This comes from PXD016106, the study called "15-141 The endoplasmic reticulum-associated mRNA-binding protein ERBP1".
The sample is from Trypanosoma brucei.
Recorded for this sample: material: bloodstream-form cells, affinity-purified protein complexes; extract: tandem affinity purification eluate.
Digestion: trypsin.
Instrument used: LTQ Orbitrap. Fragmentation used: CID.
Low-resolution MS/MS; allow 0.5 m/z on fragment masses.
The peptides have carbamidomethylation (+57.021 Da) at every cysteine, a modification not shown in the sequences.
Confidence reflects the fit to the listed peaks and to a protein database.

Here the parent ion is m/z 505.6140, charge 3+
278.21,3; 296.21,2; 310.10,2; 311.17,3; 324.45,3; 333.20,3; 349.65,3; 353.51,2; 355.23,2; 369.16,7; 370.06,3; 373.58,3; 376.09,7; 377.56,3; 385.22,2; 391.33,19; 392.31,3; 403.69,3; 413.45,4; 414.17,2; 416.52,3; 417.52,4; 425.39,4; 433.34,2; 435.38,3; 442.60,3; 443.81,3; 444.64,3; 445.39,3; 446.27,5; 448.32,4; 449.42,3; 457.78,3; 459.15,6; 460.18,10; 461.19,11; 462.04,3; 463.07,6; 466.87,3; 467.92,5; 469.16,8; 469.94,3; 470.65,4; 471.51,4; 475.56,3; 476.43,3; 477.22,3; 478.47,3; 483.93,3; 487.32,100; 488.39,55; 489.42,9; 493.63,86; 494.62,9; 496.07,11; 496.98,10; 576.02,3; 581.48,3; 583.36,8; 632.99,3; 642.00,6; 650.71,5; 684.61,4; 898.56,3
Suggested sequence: ITGLPVSTYFAAFK
Confidence: fairly confident, 90%
Other possibilities: none in contention
Monoisotopic mass: 1513.8181 Da
Precursor mass error: +1.4 ppm
Cleavages seen: 2 of 13
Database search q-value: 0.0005
From protein: Glycerol kinase, glycosomal (GK, Q9NJP9)
Protein positions: 131-144
Fragment ions: b6+ 581.48, y5+ 583.36